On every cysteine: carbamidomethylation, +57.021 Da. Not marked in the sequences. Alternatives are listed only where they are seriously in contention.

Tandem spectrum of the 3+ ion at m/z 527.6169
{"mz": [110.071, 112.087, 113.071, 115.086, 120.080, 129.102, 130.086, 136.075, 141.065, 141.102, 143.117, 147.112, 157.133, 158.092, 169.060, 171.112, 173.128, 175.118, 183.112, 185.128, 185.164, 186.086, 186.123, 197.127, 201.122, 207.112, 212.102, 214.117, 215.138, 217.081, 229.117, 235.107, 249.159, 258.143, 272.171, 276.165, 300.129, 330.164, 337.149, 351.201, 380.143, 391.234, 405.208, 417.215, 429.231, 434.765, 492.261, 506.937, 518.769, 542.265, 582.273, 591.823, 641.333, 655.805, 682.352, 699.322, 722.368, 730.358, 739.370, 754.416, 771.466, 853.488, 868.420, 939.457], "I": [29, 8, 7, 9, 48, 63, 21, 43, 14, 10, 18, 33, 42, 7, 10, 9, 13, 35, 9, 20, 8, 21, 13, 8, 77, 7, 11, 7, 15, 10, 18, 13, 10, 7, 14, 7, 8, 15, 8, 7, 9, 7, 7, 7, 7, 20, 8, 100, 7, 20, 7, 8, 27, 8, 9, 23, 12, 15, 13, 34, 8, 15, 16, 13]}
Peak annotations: 175.118 = y1, 276.165 = y2, 405.208 = y3, 542.265 = y4, 641.333 = y5, 754.416 = y6, 853.488 = y7, 591.823 = y10(2+), 186.086 = b2, 300.129 = b3, 169.060 = b2-NH3, 158.092 = a2, 330.164 = TDL internal, 429.231 = VTDL internal, 110.071 = imm(H), 112.087 = imm(R-NH3)
Matches: {"ANNVTDLVIVHETR": "near certain, 99%"}
Modifications: none; Theoretical neutral mass: 1579.8318 Da; Mass error: -1.9 ppm; Matched intensity: 23%; Cleavages seen: 10 of 13; From protein: IMP U3 small nucleolar ribonucleoprotein 4 (IMP4, A0A671UZ60); Species: Sparus aurata; Stretches of unproven order: A1-N2, T5-L7

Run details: The biological source of the sample is Sparus aurata. Conditions of this sample: material: skin mucus; treatment: hypoxia. Protein cleavage by trypsin. The peptides were measured on Q Exactive.